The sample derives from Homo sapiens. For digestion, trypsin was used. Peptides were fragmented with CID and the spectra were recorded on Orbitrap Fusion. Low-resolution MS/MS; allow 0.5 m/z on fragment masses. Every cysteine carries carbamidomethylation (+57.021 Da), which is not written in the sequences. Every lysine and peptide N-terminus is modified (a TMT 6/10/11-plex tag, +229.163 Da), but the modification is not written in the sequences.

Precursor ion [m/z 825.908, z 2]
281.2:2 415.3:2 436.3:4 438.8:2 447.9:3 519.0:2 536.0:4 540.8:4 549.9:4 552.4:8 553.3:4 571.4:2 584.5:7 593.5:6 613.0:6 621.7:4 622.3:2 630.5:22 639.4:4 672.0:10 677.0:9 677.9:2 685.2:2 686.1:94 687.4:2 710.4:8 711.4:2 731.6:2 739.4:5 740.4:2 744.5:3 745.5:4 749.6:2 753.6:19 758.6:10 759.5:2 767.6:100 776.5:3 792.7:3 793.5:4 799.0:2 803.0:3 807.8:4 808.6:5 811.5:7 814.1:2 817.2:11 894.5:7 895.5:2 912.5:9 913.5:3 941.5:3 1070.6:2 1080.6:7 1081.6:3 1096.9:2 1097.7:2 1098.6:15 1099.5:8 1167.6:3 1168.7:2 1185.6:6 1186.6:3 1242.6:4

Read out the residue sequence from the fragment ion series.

In neutral form, the 2+ precursor at m/z 825.908 has a mass of 1649.801 Da.

The y series is read from the C-terminus and starts from water plus a proton (19.018):
y2 281.2: +262.2 = a gap consistent with D + F, or D + M(+15.99), or M + M, or V + Y
y ion 553.3: +272.1 = a stretch of undetermined residues
y ion 739.4: +186.1 = W
y ion 941.5: +202.1 = a gap consistent with A + M, or D + S, or T + T
Step from the final y ion to the whole peptide (MH+): 709.3 = a stretch of undetermined residues

Reading the b ions from the N-terminus, with a proton (1.007) as the start:
b2 415.3: +414.3 = a gap consistent with A + N, or G + Q, after taking off the terminal +229.16
b3 552.4: +137.1 = H
b4 639.4: +87.0 = S
b5 710.4: +71.0 = A
b6 811.5: +101.1 = T
b7 912.5: +101.0 = T
b8 1098.6: +186.1 = W
b9 1185.6: +87.0 = S
b10 1242.6: +57.0 = G
From the final b ion to the whole peptide (MH+ minus water): 390.2 = a stretch of undetermined residues

b 1242.6 plus y 281.2 differs from the neutral mass plus two protons by 128.0 = Q

Putting the steps together: {414.3}HSATTWSGQ{262.2}. This is not a full sequence.

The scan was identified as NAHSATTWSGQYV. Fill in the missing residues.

414.3 Da is [TMT6plex]-NA, whose residues add up to 414.243.
262.2 Da is YV, whose residues add up to 262.132.
The whole peptide comes to 1649.800 Da, against 1649.801 measured.

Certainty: 0.99
Interpreted peaks:
- y_2 +YV, 281.2
- y_5 +SGQ, 553.3
- y_6 +W, 739.4
- y_8 +TT, 941.5
- b_2 +NA, 415.3
- b_3 +H, 552.4
- b_4 +S, 639.4
- b_5 +A, 710.4
- b_6 +T, 811.5
- b_7 +T, 912.5
- b_8 +W, 1098.6
- b_9 +S, 1185.6
- b_10 +G, 1242.6
- b_11(2+) +Q, 686.1
- b_12(2+) +Y, 767.6
- b_4-NH3, 622.3
- b_6-H2O, 793.5
- b_7-H2O, 894.5
- b_8-H2O, 1080.6
- b_9-H2O, 1167.6
- b_11-H2O(2+), 677.0
- precursor-H2O(2+), 817.2
- b_5+i, 711.4
- y_6+i, 740.4
- b_7+i, 913.5
- b_9+i, 1186.6